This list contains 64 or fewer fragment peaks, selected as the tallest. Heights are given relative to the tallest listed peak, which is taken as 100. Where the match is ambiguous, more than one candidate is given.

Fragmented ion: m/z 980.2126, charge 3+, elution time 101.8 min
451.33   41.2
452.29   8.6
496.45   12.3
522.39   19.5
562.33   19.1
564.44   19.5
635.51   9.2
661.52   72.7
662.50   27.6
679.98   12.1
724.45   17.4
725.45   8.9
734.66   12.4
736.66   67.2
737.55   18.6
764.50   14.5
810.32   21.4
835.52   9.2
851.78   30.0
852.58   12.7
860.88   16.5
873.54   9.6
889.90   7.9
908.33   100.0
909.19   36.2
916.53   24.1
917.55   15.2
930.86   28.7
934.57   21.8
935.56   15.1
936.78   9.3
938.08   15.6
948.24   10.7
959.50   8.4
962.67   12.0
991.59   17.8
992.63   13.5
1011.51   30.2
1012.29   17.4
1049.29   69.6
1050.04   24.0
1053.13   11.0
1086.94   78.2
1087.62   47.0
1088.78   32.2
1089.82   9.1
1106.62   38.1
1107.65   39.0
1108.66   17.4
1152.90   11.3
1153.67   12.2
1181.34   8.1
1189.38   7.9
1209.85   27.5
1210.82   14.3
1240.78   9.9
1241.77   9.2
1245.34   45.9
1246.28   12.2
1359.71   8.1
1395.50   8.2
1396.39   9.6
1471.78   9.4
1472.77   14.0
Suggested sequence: (tmtpro)-LIDLNNGEGQIFTIDGPLC(cam)LK(tmtpro)
Confidence: 90%
Next best: none
PTMs: a TMTpro tag on the N-terminus, carbamidomethylation on C19 and a TMTpro tag on K21
Formula: C119[13C]14H218N28[15N]4O39S
Monoisotopic mass: 2937.6131 Da
Precursor mass error: +1.0 ppm
Protein match: Integrator complex subunit 14 (INTS14, Q96SY0)
Location: 175-195
Neutral mass: 2937.616 Da
Peak assignments:
y1: 451.33
y1 M+1: 452.29
y6++: 496.45
y2: 564.44
b10++: 679.98
y3: 724.45
y3 M+1: 725.45
y10++: 734.66
b11++: 736.66
b12++: 810.32
b13++: 860.88
b5: 873.54
b14-H2O++: 908.33
y5-H2O: 916.53
y5-H2O M+1: 917.55
y5: 934.57
y5 M+1: 935.56
y14++: 948.24
y6: 991.59
y6 M+1: 992.63
y7: 1106.62
b11: 1471.78

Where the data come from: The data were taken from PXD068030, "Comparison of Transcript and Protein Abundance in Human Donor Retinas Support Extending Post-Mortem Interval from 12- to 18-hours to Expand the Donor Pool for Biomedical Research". The origin of the sample is Homo sapiens. The study tested whether extending the post-mortem interval from 12 to 18 hours changes transcript and protein abundance in human donor retinas. Paired eyes from 7 donors were used: the right eye retina was preserved at 12 hours and the left eye at 18 hours. Proteins were measured by TMTpro 16-plex quantitative proteomics, with all samples in one multiplex split into high-pH fractions. Sample conditions: material: retina (macular punch inferior to fovea); mixed in multiplex: post-mortem interval 12 h and 18 h, 7 donors; fraction: high pH fraction 32% acetonitrile. The protease used was trypsin. Which instrument and fragmentation? Orbitrap Eclipse and CID. Fragments were measured at unit resolution, so match them within 0.5 m/z.